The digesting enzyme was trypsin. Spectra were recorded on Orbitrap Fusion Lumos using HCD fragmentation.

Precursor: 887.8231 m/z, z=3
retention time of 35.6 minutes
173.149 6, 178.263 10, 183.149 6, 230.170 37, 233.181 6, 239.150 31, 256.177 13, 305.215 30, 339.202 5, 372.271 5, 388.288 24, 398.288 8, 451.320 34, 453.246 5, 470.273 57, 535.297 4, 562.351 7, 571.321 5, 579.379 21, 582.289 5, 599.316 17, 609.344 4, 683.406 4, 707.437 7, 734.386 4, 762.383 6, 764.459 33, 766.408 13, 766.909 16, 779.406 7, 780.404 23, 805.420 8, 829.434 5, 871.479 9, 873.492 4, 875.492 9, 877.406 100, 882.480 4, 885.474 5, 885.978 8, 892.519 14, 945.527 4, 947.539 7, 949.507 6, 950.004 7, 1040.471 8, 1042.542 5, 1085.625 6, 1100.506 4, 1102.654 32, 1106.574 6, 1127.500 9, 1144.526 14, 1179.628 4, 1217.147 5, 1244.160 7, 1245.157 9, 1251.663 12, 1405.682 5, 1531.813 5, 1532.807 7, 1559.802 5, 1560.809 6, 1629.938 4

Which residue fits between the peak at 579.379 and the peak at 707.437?
For a gap of 128.058, the match is glutamine (Q), with residue mass 128.059.

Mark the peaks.
451.320 y1, 579.379 y2, 707.437 y3, 764.459 y4, 892.519 y5, 1102.654 y7, 256.177 b2, 470.273 b4, 599.316 b5, 762.383 b6, 877.406 b7, 1040.471 b8, 1127.500 b9, 1559.802 b10, 780.404 b10++, 885.474 b12++, 949.507 b13++, 562.351 y2-NH3, 875.492 y5-NH3, 1085.625 y7-NH3, 239.150 b2-NH3, 453.246 b4-NH3, 582.289 b5-NH3, 571.321 a5, 734.386 a6, 1531.813 a10, 339.202 internal PIQ, 683.406 internal YSK[TMTpro], 305.215 intact tag, 885.978 b12++ isotope, 950.004 b13++ isotope, 1532.807 a10 isotope, 1560.809 b10 isotope

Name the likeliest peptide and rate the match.
VRVDEYDYSK[TMTpro]PIQGQQK[TMTpro]
Confidence: 0.99
Other contenders: none

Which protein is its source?
Succinate dehydrogenase [ubiquinone] flavoprotein subunit, mitochondrial (Sdha, Q8K2B3), residues 599 to 615.

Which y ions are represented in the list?
y1, y2, y3, y4, y5 and y7.

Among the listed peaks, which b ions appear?
b2, b4, b5, b6, b7, b8, b9, b10, b12 and b13.